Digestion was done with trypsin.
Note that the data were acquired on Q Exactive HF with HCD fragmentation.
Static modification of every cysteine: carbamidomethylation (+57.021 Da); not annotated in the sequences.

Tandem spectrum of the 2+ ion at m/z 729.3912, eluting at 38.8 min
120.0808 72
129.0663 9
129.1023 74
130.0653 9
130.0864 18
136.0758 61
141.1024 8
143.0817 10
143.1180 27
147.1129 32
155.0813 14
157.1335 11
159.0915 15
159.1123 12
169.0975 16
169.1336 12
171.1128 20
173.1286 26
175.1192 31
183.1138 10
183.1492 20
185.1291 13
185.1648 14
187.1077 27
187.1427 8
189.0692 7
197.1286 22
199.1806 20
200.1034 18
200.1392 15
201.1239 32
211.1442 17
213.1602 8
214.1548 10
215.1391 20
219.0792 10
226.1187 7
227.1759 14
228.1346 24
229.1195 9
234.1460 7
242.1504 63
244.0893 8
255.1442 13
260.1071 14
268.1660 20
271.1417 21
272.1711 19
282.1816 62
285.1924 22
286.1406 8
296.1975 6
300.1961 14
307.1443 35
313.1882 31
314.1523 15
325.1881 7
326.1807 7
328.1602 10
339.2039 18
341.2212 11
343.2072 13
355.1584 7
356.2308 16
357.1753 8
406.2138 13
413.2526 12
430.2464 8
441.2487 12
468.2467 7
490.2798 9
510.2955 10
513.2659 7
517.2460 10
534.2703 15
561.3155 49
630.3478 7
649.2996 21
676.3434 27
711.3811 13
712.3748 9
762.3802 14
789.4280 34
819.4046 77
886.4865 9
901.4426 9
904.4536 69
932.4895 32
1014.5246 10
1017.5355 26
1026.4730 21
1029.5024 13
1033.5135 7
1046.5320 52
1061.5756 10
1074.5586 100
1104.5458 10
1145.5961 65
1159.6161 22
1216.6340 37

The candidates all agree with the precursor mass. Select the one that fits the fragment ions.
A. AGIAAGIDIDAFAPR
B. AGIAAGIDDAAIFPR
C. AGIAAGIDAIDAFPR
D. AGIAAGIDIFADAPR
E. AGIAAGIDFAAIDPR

Choose A, AGIAAGIDIDAFAPR. Matches (b and y ions) = 16 for A, 12 for B, 13 for C, 14 for D and 12 for E.

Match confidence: 99%
Fragment ions: 120.0808 is imm(F), 129.0663 is b(2), 175.1192 is y(1), 200.1034 is internal AAG, 214.1548 is a(3), 242.1504 is b(3), 255.1442 is y(2)-NH3, 272.1711 is y(2), 285.1924 is a(4), 286.1406 is internal GID, 313.1882 is b(4), 326.1807 is y(3)-NH3, 343.2072 is y(3), 357.1753 is internal AGID, 413.2526 is a(6), 441.2487 is b(6), 490.2798 is y(4), 561.3155 is y(5), 676.3434 is y(6), 789.4280 is y(7), 904.4536 is y(8), 1017.5355 is y(9), 1074.5586 is y(10), 1145.5961 is y(11), 1216.6340 is y(12)